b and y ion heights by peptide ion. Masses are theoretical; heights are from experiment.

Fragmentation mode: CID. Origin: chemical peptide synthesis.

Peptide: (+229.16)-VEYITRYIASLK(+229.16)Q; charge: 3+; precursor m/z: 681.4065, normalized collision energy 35
329.2386 15 b1
388.2474 3 y5++
444.7894 12 y6++
458.2812 29 b2
496.2923 32 b6++
504.3343 35 y2
526.3211 3 y7++
577.8240 21 b7++
604.3716 18 y8++
617.4184 29 y3
621.3445 35 b3
634.3660 26 b8++
654.8955 26 y9++
669.8846 12 b9++
704.4504 47 y4
711.4375 9 y10++
713.4006 15 b10++
734.4286 47 b4
769.9426 9 b11++
775.4875 68 y5
792.9692 100 y11++
835.4763 15 b5
857.4905 88 y12++
888.5716 24 y6
948.5716 9 b12++
991.5774 3 b6
1051.6349 26 y7
1207.7361 12 y8
1267.7247 6 b8
1538.8781 3 b11

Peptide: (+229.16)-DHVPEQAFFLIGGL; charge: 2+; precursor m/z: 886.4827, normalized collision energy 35
345.1971 2 b1
359.2289 2 y4
472.3130 3 y5
482.2561 5 b2
503.7614 14 b7++
577.2956 23 b8++
581.3245 19 b3
619.3813 2 y6
650.8298 100 b9++
678.3773 1 b4
707.3718 95 b10++
714.3877 4 y13++
763.9139 31 b11++
766.4498 2 y7
792.4246 21 b12++
807.4199 5 b5
820.9354 38 b13++
837.4869 2 y8
935.4784 3 b6
1006.5155 6 b7
1153.5840 7 b8
1191.6409 8 y11
1300.6523 8 b9
1413.7365 4 b10

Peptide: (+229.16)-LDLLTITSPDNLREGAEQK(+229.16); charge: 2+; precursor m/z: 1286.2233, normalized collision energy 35
376.2757 3 y1
458.2812 28 b2
504.3343 7 y2
571.3653 13 b3
633.3769 3 y3
637.3568 7 y9++
684.4493 25 b4
704.4140 2 y4
743.3966 3 y11++
761.4355 13 y5
785.4970 35 b5
786.9126 2 y12++
837.4365 3 y13++
841.4879 1 b13++
890.4781 6 y6
898.5811 19 b6
906.0092 7 b14++
944.5023 8 y15++
970.0385 3 b16++
999.6288 18 b7
1001.0443 11 y16++
1034.5598 18 b17++
1046.5792 7 y7
1057.5864 100 y17++
1086.6608 15 b8
1098.5891 4 b18++
1115.0999 18 y18++
1159.6632 10 y8
1183.7135 1 b9
1273.7062 43 y9
1298.7405 26 b10
1388.7332 3 y10
1412.7834 2 b11
1485.7859 39 y11
1525.8674 3 b12
1572.8179 35 y12
1673.8656 53 y13
1681.9686 5 b13
1786.9497 19 y14
1811.0112 13 b14
1868.0327 4 b15
1887.9973 30 y15
1939.0698 1 b16

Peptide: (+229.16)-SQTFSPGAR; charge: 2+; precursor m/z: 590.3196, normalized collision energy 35
175.1190 14 y1
244.1348 3 y5++
246.1561 2 y2
303.1775 1 y3
317.2022 15 b1
317.6690 2 y6++
400.2303 31 y4
432.2221 2 y8++
445.2608 20 b2
487.2623 20 y5
546.3085 35 b3
634.3307 18 y6
693.3769 38 b4
735.3784 28 y7
780.4089 100 b5
863.4370 20 y8
877.4617 3 b6
934.4832 14 b7
1005.5203 38 b8

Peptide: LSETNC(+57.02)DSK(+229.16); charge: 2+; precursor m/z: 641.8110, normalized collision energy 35
201.1234 2 b2
330.1660 7 b3
369.6863 7 y4++
376.2757 59 y1
426.7078 14 y5++
431.2137 13 b4
463.3078 85 y2
477.2316 23 y6++
541.7529 50 y7++
545.2566 36 b5
578.3347 100 y3
585.2689 27 y8++
705.2872 12 b6
738.3654 70 y4
820.3141 20 b7
852.4083 60 y5
907.3462 15 b8
953.4559 39 y6
1082.4985 4 y7
1169.5306 1 y8

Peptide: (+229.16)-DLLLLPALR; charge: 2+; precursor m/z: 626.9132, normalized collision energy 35
288.2030 2 y2
341.7342 2 y6++
345.1971 38 b1
456.2929 28 y4
458.2812 25 b2
569.3770 23 y5
571.3653 47 b3
682.4610 34 y6
684.4493 72 b4
795.5451 33 y7
797.5334 100 b5
894.5862 1 b6
908.6292 41 y8
965.6233 19 b7
1078.7074 10 b8

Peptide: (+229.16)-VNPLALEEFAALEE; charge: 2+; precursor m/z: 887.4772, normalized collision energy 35
390.1871 18 y3
443.2816 12 b2
461.2242 18 y4
532.2613 24 y5
653.4184 24 b4
679.3297 24 y6
724.4555 59 b5
808.3723 18 y7
837.5396 100 b6
937.4149 35 y8
966.5822 41 b7
1050.4990 29 y9
1095.6248 53 b8
1121.5361 6 y10
1242.6931 41 b9
1313.7302 59 b10
1331.6730 6 y12
1384.7673 65 b11
1445.7158 6 y13
1497.8514 35 b12

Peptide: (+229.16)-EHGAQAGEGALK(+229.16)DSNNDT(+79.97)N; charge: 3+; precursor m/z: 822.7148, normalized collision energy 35
312.6688 2 b4++
359.2128 2 b1
376.6981 6 b5++
412.2166 7 b6++
429.1017 1 y3
440.7274 7 b7++
496.2717 5 b2
505.2487 13 b8++
533.7594 22 b9++
543.1447 3 y4
553.2932 3 b3
569.2780 33 b10++
608.7559 1 y8++
624.3303 9 b4
625.8200 12 b11++
657.1876 5 y5
665.2979 4 y9++
700.8165 2 y10++
729.3272 8 y11++
744.2196 12 y6
752.3889 18 b5
793.8484 2 y12++
804.4489 100 b12++
857.8777 4 y14++
859.2465 9 y7
861.9624 58 b13++
880.4474 3 b7
905.4784 19 b14++
921.9070 1 y15++
962.4999 29 b15++
985.9363 4 y17++
1009.4901 9 b8
1019.5214 11 b16++
1066.5115 3 b9
1077.0348 15 b17++
1137.5486 7 b10
1216.5044 7 y8
1250.6327 3 b11
1329.5885 3 y9
1457.6471 2 y11